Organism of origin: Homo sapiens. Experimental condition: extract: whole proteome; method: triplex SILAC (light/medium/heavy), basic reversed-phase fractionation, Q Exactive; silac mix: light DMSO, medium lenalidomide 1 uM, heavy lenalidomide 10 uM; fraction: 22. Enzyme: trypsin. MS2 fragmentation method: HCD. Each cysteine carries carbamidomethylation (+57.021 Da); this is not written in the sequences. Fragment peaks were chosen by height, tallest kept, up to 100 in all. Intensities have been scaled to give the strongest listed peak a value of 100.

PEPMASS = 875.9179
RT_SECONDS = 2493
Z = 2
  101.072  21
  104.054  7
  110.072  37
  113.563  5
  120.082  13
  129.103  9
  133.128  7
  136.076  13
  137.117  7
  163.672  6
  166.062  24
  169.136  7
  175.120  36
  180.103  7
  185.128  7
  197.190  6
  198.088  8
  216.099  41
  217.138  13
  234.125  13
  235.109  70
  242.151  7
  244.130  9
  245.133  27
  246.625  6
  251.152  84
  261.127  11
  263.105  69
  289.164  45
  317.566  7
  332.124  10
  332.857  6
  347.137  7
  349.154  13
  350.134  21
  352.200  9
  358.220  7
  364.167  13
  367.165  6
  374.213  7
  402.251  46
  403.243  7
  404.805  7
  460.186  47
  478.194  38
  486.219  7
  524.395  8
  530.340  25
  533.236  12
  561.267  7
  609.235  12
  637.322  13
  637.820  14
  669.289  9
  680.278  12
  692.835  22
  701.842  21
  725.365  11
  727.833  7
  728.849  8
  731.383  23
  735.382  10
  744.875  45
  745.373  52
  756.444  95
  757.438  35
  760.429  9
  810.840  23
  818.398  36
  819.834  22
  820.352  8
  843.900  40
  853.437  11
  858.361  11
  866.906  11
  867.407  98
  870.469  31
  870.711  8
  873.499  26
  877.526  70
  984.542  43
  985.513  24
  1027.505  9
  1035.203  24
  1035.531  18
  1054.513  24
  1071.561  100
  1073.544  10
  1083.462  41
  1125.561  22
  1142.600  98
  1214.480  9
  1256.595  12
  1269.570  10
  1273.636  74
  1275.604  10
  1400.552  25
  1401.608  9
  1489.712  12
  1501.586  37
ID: DFSQMASNNPEKLNR, 0.99
PTMs: none
Chemical formula: C72H115N23O26S
Matched intensity: 57%
Bond coverage: 13 of 14
Protein match: Arf-GAP with coiled-coil, ANK repeat and PH domain-containing protein 2 (ACAP2, Q15057)
Protein positions: 756-770
Explained peaks: 1071.561 (y9), 1142.600 (y10), 867.407 (prec-NH3^2), 756.444 (y6), 1273.636 (y11), 235.109 (a2), 263.105 (b2), 745.373 (y13^2 isotope), 460.186 (b4-H2O), 402.251 (y3), 744.875 (y13^2), 289.164 (y2), 984.542 (y8), 216.099 (int SQ), 478.194 (b4), 175.120 (y1), 818.398 (y14^2), 870.469 (y7), 530.340 (y4), 1054.513 (y9-NH3), 1125.561 (y10-NH3), 692.835 (y12-NH3^2), 101.072 (imm(Q)), 350.134 (b3), 637.820 (y11^2 isotope), 637.322 (y11^2), 120.082 (imm(F)), 680.278 (b6), 609.235 (b5), 1256.595 (y11-NH3), 853.437 (y7-NH3), 866.906 (prec-H2O^2), 332.124 (b3-H2O), 198.088 (int SQ-H2O), 104.054 (imm(M))